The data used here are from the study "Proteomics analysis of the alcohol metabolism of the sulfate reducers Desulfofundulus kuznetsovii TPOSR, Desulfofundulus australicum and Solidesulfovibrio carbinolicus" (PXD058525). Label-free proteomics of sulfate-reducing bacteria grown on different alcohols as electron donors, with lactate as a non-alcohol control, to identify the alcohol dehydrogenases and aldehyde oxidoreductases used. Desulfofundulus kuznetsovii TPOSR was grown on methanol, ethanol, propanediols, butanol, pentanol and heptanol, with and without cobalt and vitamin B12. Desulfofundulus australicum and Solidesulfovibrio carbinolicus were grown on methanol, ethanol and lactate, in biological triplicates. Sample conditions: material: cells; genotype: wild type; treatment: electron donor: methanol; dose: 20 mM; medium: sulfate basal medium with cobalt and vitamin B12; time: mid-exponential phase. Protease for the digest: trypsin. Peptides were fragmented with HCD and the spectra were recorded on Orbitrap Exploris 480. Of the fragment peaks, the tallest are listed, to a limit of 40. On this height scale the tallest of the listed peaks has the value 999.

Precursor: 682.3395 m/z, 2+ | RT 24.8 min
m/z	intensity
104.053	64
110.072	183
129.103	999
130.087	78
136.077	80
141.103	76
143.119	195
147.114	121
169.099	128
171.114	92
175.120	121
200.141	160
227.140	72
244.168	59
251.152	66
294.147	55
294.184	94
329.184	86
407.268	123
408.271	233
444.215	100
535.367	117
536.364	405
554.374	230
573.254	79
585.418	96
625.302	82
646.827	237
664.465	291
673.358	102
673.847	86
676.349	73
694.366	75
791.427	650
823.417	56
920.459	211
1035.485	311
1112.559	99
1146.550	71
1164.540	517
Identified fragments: 175.120 y1; 694.366 y6; 791.427 y7; 920.459 y8; 1035.485 y9; 1164.540 y10; 646.827 y11^2; 200.141 b2; 329.184 b3; 444.215 b4; 573.254 b5; 104.053 imm(M)
Hits:
- AKEDEPMGLAFR (confidence 0.99)
Formula: C59H94N16O19S
Monoisotopic mass: 1362.6602 Da
Share of listed intensity explained: 37%
Bond coverage: 7 of 11
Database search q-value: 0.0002
Source protein: Peptidase M16 (C3Y92_12385, A0A4P6HLB9)
Residues: 599-610
Residues whose order the peaks leave open: M7-F11